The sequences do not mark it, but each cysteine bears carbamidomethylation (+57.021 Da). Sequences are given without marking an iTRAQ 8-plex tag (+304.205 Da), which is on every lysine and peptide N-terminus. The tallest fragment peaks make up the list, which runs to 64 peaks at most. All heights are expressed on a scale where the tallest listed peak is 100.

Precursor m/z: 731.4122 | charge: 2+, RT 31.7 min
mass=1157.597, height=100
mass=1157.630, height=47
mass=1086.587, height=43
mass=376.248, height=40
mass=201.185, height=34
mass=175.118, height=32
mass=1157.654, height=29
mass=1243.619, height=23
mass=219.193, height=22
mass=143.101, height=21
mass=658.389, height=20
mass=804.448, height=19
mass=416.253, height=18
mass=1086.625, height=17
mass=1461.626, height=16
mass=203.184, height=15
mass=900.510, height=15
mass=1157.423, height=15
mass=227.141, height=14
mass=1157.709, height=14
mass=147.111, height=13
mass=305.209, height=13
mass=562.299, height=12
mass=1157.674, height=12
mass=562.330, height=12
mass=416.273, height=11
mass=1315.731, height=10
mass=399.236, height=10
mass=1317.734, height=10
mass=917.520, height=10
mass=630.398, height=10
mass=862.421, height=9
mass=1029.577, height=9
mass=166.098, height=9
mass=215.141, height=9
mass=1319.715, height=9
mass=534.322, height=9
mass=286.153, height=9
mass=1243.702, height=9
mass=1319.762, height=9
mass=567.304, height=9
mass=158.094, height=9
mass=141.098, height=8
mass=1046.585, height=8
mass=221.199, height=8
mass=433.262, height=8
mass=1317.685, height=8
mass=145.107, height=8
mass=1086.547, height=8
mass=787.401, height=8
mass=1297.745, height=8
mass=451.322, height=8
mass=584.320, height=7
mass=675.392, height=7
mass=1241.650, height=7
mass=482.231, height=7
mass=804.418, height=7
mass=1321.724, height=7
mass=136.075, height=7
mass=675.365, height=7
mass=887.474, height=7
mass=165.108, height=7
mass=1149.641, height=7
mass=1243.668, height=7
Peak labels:
y_1 +R 175.118
y_3 +LQ 416.253
y_5 +LE 658.389
y_7 +IE 900.510
y_8 +E 1029.577
y_9 +G 1086.587
b_1 +A 376.248
b_4 +GEI 675.392
b_5 +E 804.448
b_6 +L 917.520
b_7 +E 1046.585
y_1-17 158.094
y_2-17 286.153
y_3-17 399.236
a_3 534.322
Call: AGEIELELQR, very high
Molecular formula: C56[13C]7H108N17[15N]O21 | Theoretical neutral mass: 1460.8142 Da | Mass error: -2.9 ppm | Cleavages seen: 8 of 9 | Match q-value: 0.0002 | Neutral mass: 1460.810 Da

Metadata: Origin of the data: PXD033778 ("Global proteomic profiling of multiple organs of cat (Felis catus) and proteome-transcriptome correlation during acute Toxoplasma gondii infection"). The sample under study is from Felis catus. Sample conditions: time: 7 days post-infection. Digestion was done with trypsin. MS/MS acquired on TripleTOF 5600.